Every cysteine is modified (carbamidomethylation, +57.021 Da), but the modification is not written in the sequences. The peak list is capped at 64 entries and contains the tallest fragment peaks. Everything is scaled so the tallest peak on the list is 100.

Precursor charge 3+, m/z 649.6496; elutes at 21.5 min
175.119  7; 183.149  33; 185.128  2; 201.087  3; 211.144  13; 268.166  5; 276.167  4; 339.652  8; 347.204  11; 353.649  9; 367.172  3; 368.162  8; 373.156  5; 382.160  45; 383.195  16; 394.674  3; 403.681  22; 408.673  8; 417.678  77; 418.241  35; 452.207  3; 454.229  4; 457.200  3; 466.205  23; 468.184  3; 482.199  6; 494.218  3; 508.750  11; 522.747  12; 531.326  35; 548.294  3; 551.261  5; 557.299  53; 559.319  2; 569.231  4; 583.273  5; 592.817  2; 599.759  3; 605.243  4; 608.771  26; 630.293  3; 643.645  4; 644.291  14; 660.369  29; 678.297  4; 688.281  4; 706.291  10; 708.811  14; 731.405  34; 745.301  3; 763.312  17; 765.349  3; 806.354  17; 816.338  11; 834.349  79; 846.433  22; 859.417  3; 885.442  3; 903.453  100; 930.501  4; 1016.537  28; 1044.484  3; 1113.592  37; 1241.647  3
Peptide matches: {"AGTHDSHGAPLGDAEIAATR": 0.99}
Formula: C80H127N27O30 | Calculated mass: 1945.9242 Da | Bonds covered: 17 of 19 | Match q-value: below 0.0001 | Precursor neutral mass: 1945.927 Da | Residues the ladder does not order: A1-T3
What each peak is: 175.119: y1 | 276.167: y2 | 347.204: y3 | 418.241: y4 | 531.326: y5 | 660.369: y6 | 731.405: y7 | 846.433: y8 | 903.453: y9 | 1016.537: y10 | 1113.592: y11 | 557.299: y11++ | 592.817: y12++ | 1241.647: y13 | 859.417: y17++ | 367.172: b4 | 482.199: b5 | 569.231: b6 | 706.291: b7 | 353.649: b7++ | 763.312: b8 | 382.160: b8++ | 834.349: b9 | 417.678: b9++ | 466.205: b10++ | 1044.484: b11 | 522.747: b11++ | 551.261: b12++ | 608.771: b13++ | 644.291: b14++ | 708.811: b15++ | 765.349: b16++ | 885.442: y9-H2O | 548.294: y11-H2O++ | 688.281: b7-H2O | 745.301: b8-H2O | 373.156: b8-H2O++ | 816.338: b9-H2O | 408.673: b9-H2O++ | 457.200: b10-H2O++ | 678.297: a7 | 806.354: a9 | 643.645: p-H2O+++ | 183.149: int. PL-CO | 185.128: int. IA | 201.087: int. AE | 211.144: int. PL | 268.166: int. PLG | 383.195: int. PLGD | 454.229: int. PLGDA | 583.273: int. PLGDAE

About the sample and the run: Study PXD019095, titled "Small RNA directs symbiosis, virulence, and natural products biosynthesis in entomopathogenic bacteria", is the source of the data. The sample material stems from Photorhabdus laumondii. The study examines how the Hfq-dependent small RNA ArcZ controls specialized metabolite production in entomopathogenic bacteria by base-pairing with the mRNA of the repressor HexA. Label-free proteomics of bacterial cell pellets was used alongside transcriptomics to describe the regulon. The protein sample was treated with trypsin for digestion. Spectrometer: Q Exactive.